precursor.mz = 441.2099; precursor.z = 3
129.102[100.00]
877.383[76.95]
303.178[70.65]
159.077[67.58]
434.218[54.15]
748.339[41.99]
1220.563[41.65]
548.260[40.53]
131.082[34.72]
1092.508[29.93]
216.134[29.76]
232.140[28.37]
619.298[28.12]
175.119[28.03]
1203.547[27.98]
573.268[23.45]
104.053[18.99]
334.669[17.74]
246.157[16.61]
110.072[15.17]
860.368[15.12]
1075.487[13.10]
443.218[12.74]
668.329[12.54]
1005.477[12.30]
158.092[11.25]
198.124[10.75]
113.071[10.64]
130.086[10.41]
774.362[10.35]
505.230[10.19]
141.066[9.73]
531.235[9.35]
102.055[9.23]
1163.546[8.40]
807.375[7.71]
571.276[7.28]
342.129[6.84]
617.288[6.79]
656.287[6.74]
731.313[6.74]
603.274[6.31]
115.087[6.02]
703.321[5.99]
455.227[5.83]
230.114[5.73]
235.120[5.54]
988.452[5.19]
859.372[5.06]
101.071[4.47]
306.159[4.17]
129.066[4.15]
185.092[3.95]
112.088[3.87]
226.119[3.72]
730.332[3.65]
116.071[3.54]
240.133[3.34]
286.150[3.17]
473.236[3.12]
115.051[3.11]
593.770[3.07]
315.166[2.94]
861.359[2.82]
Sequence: TGASKEEANMAGR (prob. 99%)
Formula: C51H88N18O21S
Explained intensity: 71%
Residues the ladder does not order: none
Assignments:
129.102[100.00] [?]
877.383[76.95] [y8]
303.178[70.65] [y3]
159.077[67.58] [b2]
434.218[54.15] [y4]
748.339[41.99] [y7]
1220.563[41.65] [y12]
548.260[40.53] [y5]
131.082[34.72] [a2]
1092.508[29.93] [y10]
216.134[29.76] [SK internal]
232.140[28.37] [y2]
619.298[28.12] [y6]
175.119[28.03] [y1]
1203.547[27.98] [y12-NH3]
573.268[23.45] [y11-H2O++]
104.053[18.99] [Imm-M]
334.669[17.74] [?]
246.157[16.61] [?]
110.072[15.17] [?]
860.368[15.12] [?]
1075.487[13.10] [y10-NH3]
443.218[12.74] [?]
668.329[12.54] [?]
1005.477[12.30] [y9]
158.092[11.25] [y1-NH3]
198.124[10.75] [SK-H2O internal]
113.071[10.64] [?]
130.086[10.41] [?]
774.362[10.35] [b8]
505.230[10.19] [?]
141.066[9.73] [b2-H2O]
531.235[9.35] [y5-NH3]
102.055[9.23] [Imm-E]
1163.546[8.40] [y11]
807.375[7.71] [?]
571.276[7.28] [?]
342.129[6.84] [?]
617.288[6.79] [?]
656.287[6.74] [?]
731.313[6.74] [y7-NH3]
603.274[6.31] [?]
115.087[6.02] [?]
703.321[5.99] [b7]
455.227[5.83] [?]
230.114[5.73] [b3]
235.120[5.54] [?]
988.452[5.19] [y9-NH3]
859.372[5.06] [y8-H2O]
101.071[4.47] [GA-CO internal]
306.159[4.17] [?]
129.066[4.15] [GA internal]
185.092[3.95] [?]
112.088[3.87] [Imm-R-NH3]
226.119[3.72] [?]
730.332[3.65] [y7-H2O]
116.071[3.54] [?]
240.133[3.34] [?]
286.150[3.17] [y3-NH3]
473.236[3.12] [?]
115.051[3.11] [?]
593.770[3.07] [?]
315.166[2.94] [?]
861.359[2.82] [?]

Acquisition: Derived from Trypanosoma brucei. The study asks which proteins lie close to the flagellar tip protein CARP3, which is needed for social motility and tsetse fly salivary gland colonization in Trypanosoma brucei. BioID streptavidin enrichment; short SDS-PAGE single band, reduction, alkylation, in-gel trypsin digest; nanoLC C18 108 min gradient on Q Exactive, positive mode, top-12 data-dependent HCD. Experimental condition: material: cells; time: bloodstream form. For digestion, trypsin was used. Data acquired on Q Exactive. Where isotope peaks gave a fragment's charge, it was converted to its singly charged m/z.